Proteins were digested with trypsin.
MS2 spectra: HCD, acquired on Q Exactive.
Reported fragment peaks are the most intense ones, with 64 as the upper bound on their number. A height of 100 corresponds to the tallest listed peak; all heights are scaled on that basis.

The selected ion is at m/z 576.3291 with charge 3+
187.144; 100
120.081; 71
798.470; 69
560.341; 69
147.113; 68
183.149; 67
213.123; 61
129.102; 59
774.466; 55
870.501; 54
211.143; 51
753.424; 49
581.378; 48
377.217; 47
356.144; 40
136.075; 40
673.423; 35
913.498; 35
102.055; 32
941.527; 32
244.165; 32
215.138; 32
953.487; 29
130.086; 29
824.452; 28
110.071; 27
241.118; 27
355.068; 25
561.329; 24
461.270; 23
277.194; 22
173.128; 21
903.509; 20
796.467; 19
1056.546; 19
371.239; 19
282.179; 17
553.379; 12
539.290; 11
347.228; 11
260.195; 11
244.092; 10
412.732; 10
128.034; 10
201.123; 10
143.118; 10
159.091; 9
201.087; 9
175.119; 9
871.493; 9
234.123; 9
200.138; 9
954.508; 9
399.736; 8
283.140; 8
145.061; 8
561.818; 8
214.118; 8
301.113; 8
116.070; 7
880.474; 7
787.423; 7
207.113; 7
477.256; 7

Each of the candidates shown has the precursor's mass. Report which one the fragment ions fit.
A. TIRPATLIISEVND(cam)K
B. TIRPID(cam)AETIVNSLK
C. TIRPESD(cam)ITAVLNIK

B, i.e. TIRPID(cam)AETIVNSLK. Tally of matched b and y ions: 3 for A, 17 for B and 5 for C.

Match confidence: strong
Peak annotations: immonium E 102.06; y_1-H2O 129.10; y_1-NH3 130.09; y_1 147.11; a_2 187.14; b_2 215.14; y_2 260.20; y_3 347.23; b_3 371.24; b_6^2 377.22; b_7^2 412.73; y_4 461.27; b_8^2 477.26; internal RPID(cam) 539.29; a_5 553.38; y_5 560.34; b_5 581.38; y_6 673.42; b_6 753.42; y_7 774.47; a_7 796.47; b_7 824.45; y_8 903.51; b_8 953.49